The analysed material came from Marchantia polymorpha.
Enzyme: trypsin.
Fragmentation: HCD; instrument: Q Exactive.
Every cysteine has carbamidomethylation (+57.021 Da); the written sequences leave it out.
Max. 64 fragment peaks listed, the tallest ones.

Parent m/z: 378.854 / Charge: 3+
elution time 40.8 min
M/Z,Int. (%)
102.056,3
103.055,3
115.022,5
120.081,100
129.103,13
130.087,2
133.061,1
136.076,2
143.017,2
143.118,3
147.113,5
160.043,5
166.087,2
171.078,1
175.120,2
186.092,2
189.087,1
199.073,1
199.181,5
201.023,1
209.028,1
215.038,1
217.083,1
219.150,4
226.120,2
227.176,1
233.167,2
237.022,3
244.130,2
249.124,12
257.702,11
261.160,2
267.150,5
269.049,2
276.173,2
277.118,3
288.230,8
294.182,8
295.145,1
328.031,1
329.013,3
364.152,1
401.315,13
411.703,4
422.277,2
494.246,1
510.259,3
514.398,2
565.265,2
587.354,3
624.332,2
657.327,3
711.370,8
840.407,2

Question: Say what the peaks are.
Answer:
m/z 147.113: y1 +K
m/z 294.182: y2 +F
m/z 422.277: y3 +K
m/z 624.332: y5 +SD
m/z 711.370: y6 +S
m/z 840.407: y7 +E
m/z 494.246: y8++ +F
m/z 295.145: b2 +FF
m/z 129.103: y1-H2O
m/z 130.087: y1-NH3
m/z 276.173: y2-H2O
m/z 411.703: y7-H2O++
m/z 267.150: a2
m/z 189.087: internal-ES-CO
m/z 199.073: internal-ES-H2O
m/z 217.083: internal-ES
m/z 244.130: internal-DK
m/z 249.124: internal-FE-CO
m/z 277.118: internal-FE
m/z 364.152: internal-FES
m/z 102.056: E immonium
m/z 120.081: F immonium

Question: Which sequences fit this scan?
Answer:
  FFESSDKFK: 99%

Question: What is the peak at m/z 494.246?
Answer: m/z 494.246 is due to y8++, that is, the last 8 residues (FESSDKFK), charge 2+.

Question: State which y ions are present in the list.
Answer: y1, y2, y3, y5, y6, y7 and y8.